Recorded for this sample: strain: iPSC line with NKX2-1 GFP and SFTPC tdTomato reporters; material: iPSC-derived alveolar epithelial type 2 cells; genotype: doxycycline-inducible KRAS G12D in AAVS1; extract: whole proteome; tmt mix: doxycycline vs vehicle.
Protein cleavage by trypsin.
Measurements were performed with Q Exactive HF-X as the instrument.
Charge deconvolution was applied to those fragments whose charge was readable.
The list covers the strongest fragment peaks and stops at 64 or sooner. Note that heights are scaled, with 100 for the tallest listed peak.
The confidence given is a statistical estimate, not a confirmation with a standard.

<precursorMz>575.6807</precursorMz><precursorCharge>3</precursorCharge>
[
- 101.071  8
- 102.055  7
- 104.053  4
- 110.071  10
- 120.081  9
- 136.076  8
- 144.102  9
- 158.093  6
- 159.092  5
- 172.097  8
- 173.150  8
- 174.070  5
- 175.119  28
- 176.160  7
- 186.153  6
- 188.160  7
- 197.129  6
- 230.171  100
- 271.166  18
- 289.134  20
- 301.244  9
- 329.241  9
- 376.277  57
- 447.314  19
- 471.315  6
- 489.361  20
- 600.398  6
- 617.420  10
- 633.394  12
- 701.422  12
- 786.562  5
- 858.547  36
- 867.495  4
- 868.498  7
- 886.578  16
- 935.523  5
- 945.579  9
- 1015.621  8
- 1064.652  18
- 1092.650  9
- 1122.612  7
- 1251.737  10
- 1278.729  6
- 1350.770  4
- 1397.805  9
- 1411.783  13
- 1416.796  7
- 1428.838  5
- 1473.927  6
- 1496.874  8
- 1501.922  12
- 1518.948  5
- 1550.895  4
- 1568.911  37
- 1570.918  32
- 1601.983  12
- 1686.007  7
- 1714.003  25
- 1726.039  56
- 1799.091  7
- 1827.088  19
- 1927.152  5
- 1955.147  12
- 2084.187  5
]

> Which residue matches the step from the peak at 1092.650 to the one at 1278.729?
gap=186.079; residue=tryptophan (W); residue mass=186.079

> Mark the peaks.
immonium F at 120.081, immonium W at 159.092, whole tag at 230.171, a1 at 301.244, b1 at 329.241, y1 at 376.277, y2 at 447.314, y3 at 633.394, b4 at 858.547, y5 at 867.495, b5 at 945.579, a6 at 1064.652, b6 at 1092.650, b7 at 1278.729

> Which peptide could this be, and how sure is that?
[TMT6plex]-VGK[TMT6plex]DSFWAK[TMT6plex] [very strong, 99%]

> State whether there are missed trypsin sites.
Missed sites: 1, after K3.

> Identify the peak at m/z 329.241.
That's b1 at m/z 329.241, in other words the first residue (V), charge 1+.

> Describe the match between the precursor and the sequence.
The error is -1.6 ppm relative to the theoretical m/z of 575.6816.